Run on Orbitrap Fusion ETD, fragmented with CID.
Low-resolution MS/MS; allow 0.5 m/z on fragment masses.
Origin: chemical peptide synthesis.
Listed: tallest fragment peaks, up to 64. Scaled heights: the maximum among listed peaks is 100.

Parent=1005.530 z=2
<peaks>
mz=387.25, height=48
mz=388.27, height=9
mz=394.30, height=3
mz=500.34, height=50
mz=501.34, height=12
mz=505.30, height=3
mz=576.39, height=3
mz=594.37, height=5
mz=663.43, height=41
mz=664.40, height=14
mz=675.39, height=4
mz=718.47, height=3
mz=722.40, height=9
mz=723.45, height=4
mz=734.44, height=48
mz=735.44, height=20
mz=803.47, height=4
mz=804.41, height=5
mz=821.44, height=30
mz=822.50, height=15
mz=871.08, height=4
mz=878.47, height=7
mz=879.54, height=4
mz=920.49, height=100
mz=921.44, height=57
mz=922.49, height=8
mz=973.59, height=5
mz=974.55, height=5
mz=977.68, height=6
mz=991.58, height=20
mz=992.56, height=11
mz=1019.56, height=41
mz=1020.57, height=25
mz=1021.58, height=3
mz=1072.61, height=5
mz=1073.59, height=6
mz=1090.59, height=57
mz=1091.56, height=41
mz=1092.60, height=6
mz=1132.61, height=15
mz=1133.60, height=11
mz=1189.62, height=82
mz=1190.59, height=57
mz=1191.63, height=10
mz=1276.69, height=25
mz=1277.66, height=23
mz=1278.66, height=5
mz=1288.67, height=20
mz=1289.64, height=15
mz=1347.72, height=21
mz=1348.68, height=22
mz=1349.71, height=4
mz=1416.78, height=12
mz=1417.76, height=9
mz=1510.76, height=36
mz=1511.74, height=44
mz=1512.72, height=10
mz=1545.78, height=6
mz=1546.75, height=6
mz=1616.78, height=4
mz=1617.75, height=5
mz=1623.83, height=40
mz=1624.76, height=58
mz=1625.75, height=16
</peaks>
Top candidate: FFVAEQVGLVWAYLPDR
Assignment confidence: 0.99
Formula: C98H140N22O24
Calculated mass: 2009.0411 Da
Matched intensity: 86%
Cleavages seen: 12 of 16
Neutral mass: 2009.045 Da
Residues whose order the peaks leave open: F1-V3, P15-R17
Fragment ions:
mz,ion
387.25,y(3)
388.27,y(3) M+1
394.30,b(3)
500.34,y(4)
501.34,y(4) M+1
576.39,b(5)-H2O
594.37,b(5)
663.43,y(5)
664.40,y(5) M+1
722.40,b(6)
723.45,b(6) M+1
734.44,y(6)
735.44,y(6) M+1
803.47,b(7)-H2O
804.41,b(7)-NH3
821.44,b(7)
822.50,b(7) M+1
878.47,b(8)
879.54,b(8) M+1
920.49,y(7)
921.44,y(7) M+1
973.59,b(9)-H2O
974.55,b(9)-NH3
991.58,b(9)
992.56,b(9) M+1
1019.56,y(8)
1020.57,y(8) M+1
1072.61,b(10)-H2O
1073.59,b(10)-NH3
1090.59,b(10)
1091.56,b(10) M+1
1132.61,y(9)
1133.60,y(9) M+1
1189.62,y(10)
1190.59,y(10) M+1
1276.69,b(11)
1277.66,b(11) M+1
1288.67,y(11)
1289.64,y(11) M+1
1347.72,b(12)
1348.68,b(12) M+1
1416.78,y(12)
1417.76,y(12) M+1
1510.76,b(13)
1545.78,y(13)
1546.75,y(13) M+1
1616.78,y(14)
1617.75,y(14) M+1
1623.83,b(14)